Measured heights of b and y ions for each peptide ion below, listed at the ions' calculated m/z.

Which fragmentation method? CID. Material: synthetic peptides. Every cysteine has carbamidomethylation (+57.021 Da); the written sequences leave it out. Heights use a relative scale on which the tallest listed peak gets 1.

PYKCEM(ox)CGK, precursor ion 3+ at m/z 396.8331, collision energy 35
147.113(0.06) (y1),
195.113(0.02) (b3^2),
204.134(0.03) (y2),
256.104(0.01) (y4^2),
261.123(0.08) (b2),
275.128(0.06) (b4^2),
320.625(0.04) (y5^2),
339.649(0.05) (b5^2),
364.165(0.13) (y3),
389.218(0.30) (b3),
413.167(0.06) (b6^2),
464.688(0.46) (y7^2),
493.182(0.04) (b7^2),
511.200(0.06) (y4),
521.693(0.16) (b8^2),
546.220(1.00) (y8^2),
549.249(0.04) (b4),
640.243(0.02) (y5),
678.292(0.01) (b5),
800.274(0.07) (y6),
825.327(0.01) (b6)

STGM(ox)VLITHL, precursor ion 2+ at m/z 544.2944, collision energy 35
189.087(0.07) (b2),
246.108(0.02) (b3),
269.161(0.12) (y2),
298.692(0.01) (y5^2),
348.226(0.01) (y6^2),
370.208(0.47) (y3),
393.144(0.14) (b4),
421.744(0.05) (y7^2),
450.255(0.28) (y8^2),
478.747(0.61) (b9^2),
483.293(1.00) (y4),
492.212(0.27) (b5),
500.778(0.10) (y9^2),
596.377(0.66) (y5),
605.296(0.42) (b6),
695.445(0.43) (y6),
718.380(0.24) (b7),
819.428(0.06) (b8),
842.480(0.10) (y7),
899.502(0.61) (y8),
956.487(0.03) (b9),
1000.550(0.01) (y9)

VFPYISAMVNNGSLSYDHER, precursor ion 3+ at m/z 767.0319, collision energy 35
247.144(0.03) (b2),
278.627(0.01) (y4^2),
304.162(0.01) (y2),
344.197(0.01) (b3),
403.675(0.01) (y6^2),
441.220(0.01) (y3),
460.217(0.01) (y7^2),
503.733(0.01) (y8^2),
507.260(0.01) (b4),
532.244(0.01) (y9^2),
556.247(0.01) (y4),
620.344(0.03) (b5),
646.287(0.04) (y11^2),
695.821(0.05) (y12^2),
707.376(0.02) (b6),
719.311(0.01) (y5),
761.341(0.01) (y13^2),
778.413(0.01) (b7),
796.860(0.07) (y14^2),
806.343(0.01) (y6),
840.376(0.19) (y15^2),
896.918(0.11) (y16^2),
909.454(0.02) (b8),
919.427(0.01) (y7),
978.449(0.05) (y17^2),
998.467(0.01) (b18^2),
1006.459(0.01) (y8),
1008.522(0.01) (b9),
1026.976(1.00) (y18^2),
1063.480(0.01) (y9),
1100.510(0.01) (y19^2),
1122.565(0.01) (b10),
1177.523(0.01) (y10),
1236.608(0.01) (b11),
1293.630(0.01) (b12),
1380.662(0.01) (b13),
1493.746(0.01) (b14)

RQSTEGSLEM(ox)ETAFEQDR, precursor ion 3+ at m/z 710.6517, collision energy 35
237.127(0.01) (b4^2),
274.127(0.01) (y4^2),
285.167(0.03) (b2),
290.146(0.09) (y2),
330.159(0.01) (b6^2),
347.661(0.02) (y5^2),
372.199(0.03) (b3),
383.180(0.02) (y6^2),
418.204(0.19) (y3),
430.217(0.02) (b8^2),
433.704(0.03) (y7^2),
473.247(0.03) (b4),
494.738(0.08) (b9^2),
498.225(0.04) (y8^2),
547.247(0.39) (y4),
568.256(0.18) (b10^2),
571.743(0.16) (y9^2),
602.289(0.08) (b5),
632.777(0.39) (b11^2),
636.264(0.13) (y10^2),
659.311(0.08) (b6),
683.301(0.71) (b12^2),
694.315(1.00) (y5),
718.820(0.11) (b13^2),
736.322(0.03) (y12^2),
746.343(0.11) (b7),
764.833(0.04) (y13^2),
765.353(0.42) (y6),
792.354(0.42) (b14^2),
829.354(0.06) (y14^2),
856.875(0.16) (b15^2),
859.427(0.13) (b8),
866.400(0.25) (y7),
879.878(0.04) (y15^2),
920.905(0.15) (b16^2),
923.394(0.03) (y16^2),
978.418(0.20) (b17^2),
987.423(0.02) (y17^2),
988.469(0.14) (b9),
995.443(0.11) (y8),
1135.505(0.03) (b10),
1142.478(0.07) (y9),
1264.547(0.03) (b11),
1271.521(0.02) (y10),
1365.595(0.01) (b12),
1384.605(0.01) (y11),
1436.632(0.02) (b13)

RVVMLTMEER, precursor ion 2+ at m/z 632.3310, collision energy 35
256.177(0.01) (b2),
300.189(0.01) (b5^2),
304.162(0.66) (y2),
350.712(0.01) (b6^2),
355.245(0.10) (b3),
416.233(0.03) (b7^2),
433.204(0.02) (y3),
455.212(0.02) (y7^2),
480.754(0.03) (b8^2),
486.286(0.12) (b4),
545.275(0.06) (b9^2),
554.280(0.03) (y9^2),
564.245(0.05) (y4),
599.370(0.21) (b5),
665.292(0.05) (y5),
700.417(0.08) (b6),
778.376(0.06) (y6),
831.458(0.15) (b7),
909.417(0.08) (y7),
960.501(1.00) (b8),
1008.485(0.11) (y8),
1089.543(0.32) (b9),
1107.554(0.21) (y9)